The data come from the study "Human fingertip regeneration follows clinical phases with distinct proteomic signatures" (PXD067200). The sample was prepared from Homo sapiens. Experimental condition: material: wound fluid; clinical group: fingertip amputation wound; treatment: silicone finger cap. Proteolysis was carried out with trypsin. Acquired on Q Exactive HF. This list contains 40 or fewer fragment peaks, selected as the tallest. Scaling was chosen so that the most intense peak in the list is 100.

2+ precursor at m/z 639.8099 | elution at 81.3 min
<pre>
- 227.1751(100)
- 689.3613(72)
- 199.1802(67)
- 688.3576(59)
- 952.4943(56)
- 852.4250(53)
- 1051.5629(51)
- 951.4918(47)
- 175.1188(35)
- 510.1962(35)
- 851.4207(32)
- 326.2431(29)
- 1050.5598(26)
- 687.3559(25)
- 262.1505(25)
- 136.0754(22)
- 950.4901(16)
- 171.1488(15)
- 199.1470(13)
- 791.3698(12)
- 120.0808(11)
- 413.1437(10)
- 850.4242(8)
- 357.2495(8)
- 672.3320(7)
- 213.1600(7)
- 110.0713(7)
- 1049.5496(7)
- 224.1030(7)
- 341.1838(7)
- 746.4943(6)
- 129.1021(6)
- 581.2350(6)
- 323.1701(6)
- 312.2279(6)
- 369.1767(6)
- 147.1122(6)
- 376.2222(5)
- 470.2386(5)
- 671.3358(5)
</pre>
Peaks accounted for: y_1 +R 175.1188; y_2 +S 262.1505; y_3 +C[+47.9847] 413.1437; y_4 +P 510.1962; y_5 +A 581.2350; y_7 +PL 791.3698; b_4 341.1838; b_3-H2O 224.1030; b_4-H2O 323.1701; b_5-H2O 470.2386; imm F 120.0808
Possible identities:
#1 GPSVFPLAPC[+47.9847]SR - highly likely
Monoisotopic mass: 1277.6074 Da | Error: -1.7 ppm | Bonds covered: 7 of 11 | Order not fixed by the main ion series: G1-V4, P6-L7